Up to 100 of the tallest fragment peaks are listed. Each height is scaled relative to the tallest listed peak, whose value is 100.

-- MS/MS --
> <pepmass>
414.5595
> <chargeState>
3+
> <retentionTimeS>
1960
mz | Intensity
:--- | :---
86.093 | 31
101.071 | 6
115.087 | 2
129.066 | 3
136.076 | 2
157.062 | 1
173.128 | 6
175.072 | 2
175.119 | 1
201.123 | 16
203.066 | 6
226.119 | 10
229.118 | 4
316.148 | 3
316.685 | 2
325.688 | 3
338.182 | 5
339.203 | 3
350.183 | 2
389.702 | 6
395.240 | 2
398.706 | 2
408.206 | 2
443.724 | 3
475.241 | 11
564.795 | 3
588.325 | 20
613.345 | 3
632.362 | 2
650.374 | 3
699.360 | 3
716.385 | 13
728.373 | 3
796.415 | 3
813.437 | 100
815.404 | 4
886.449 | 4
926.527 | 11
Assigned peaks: y2 338.182; y3 475.241; y4 588.325; y5 716.385; y6 813.437; y7 926.527; y9++ 564.795; b2 201.123; b3 316.148; y5-NH3 699.360; y5-NH3++ 350.183; y6-NH3 796.415; y6-NH3++ 398.706; a2 173.128; internal SD-CO 175.072; internal SD 203.066; internal PQ 226.119; internal DL 229.118; internal LPQ 339.203; internal PQLHR 632.362; imm(Q) 101.071; imm(Y) 136.076
Best match: ISDLPQLHRY
Est. probability: 99%
Calculated mass: 1240.6564 Da | Explained intensity: 76% | Bond coverage: 8 of 9 | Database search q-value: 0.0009 | Protein: Cupin type-2 domain-containing protein (SMACR_03348, A0A8S8ZK08) | Location: 13-22 | Protein's organism: Sordaria macrospora | Measured neutral mass: 1240.657 Da | Cleavage: one end was not made by the enzyme | Residues the ladder does not order: R9-Y10

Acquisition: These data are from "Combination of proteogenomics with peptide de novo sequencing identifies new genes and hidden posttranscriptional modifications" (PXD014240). The analysed material came from Sordaria macrospora. Conditions of this sample: strain: R19027 (wild type); genotype: wild type; genome: PRJNA391581; material: mycelium; time: 7 days; medium: BMM liquid medium; method: trypsin digestion, pH 8. Digestion: trypsin.